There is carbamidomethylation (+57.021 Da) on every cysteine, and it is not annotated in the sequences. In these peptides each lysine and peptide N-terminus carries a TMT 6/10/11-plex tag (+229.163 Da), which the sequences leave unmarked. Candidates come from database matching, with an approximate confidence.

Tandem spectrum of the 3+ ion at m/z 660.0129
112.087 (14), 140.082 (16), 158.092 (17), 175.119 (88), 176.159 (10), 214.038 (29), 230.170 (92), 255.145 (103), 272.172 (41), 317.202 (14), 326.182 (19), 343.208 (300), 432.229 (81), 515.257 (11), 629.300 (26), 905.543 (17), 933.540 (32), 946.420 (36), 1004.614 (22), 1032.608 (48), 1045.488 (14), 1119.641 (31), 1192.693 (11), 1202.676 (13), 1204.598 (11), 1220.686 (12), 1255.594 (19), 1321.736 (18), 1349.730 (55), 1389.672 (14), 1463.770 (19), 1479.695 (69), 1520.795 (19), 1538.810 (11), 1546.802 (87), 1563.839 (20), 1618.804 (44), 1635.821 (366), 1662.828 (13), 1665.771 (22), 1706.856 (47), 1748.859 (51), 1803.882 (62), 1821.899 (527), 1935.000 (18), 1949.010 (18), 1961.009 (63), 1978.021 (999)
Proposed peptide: SDSGKVSTENGDAPR
Posterior probability: 0.99
Other contenders: none close
Elemental formula: C75[13C]8H138N22[15N]2O31; Explained intensity: 73%; Backbone bonds with an ion: 12 of 14; From protein: Brefeldin A-inhibited guanine nucleotide-exchange protein 2 (ARFGEF2, Q9Y6D5); Residues: 258-272; Organism: Homo sapiens; Observed mass: 1977.017 Da
Marked peaks:
112.087 14 imm. R-NH3
140.082 16 ?
158.092 17 y1-NH3
175.119 88 y1
176.159 10 ?
214.038 29 ?
230.170 92 cleaved tag
255.145 103 y2-NH3
272.172 41 y2
317.202 14 b1
326.182 19 y3-NH3
343.208 300 y3
432.229 81 b2
515.257 11 y5
629.300 26 y6
905.543 17 a5
933.540 32 b5
946.420 36 y9
1004.614 22 a6
1032.608 48 b6
1045.488 14 y10
1119.641 31 b7
1192.693 11 a8
1202.676 13 b8-H2O
1204.598 11 ?
1220.686 12 b8
1255.594 19 ?
1321.736 18 a9
1349.730 55 b9
1389.672 14 ?
1463.770 19 b10
1479.695 69 ?
1520.795 19 b11
1538.810 11 ?
1546.802 87 y13
1563.839 20 ?
1618.804 44 b12-NH3
1635.821 366 b12
1662.828 13 ?
1665.771 22 ?
1706.856 47 b13
1748.859 51 ?
1803.882 62 ?
1821.899 527 ?
1935.000 18 ?
1949.010 18 ?
1961.009 63 ?
1978.021 999 parent

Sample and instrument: Sample origin: Homo sapiens. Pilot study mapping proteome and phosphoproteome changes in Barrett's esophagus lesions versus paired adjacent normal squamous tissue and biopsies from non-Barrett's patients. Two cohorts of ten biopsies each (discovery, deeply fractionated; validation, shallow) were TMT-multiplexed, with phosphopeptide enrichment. Sample conditions: material: esophageal biopsy; multiplexed: Barrett's esophagus, paired adjacent normal and non-Barrett's control biopsies. Enzyme: trypsin. Mass spectrometer used: Q Exactive HF-X. These are deconvoluted peaks, so an ion of higher charge, the precursor included, can appear at its 1+ m/z.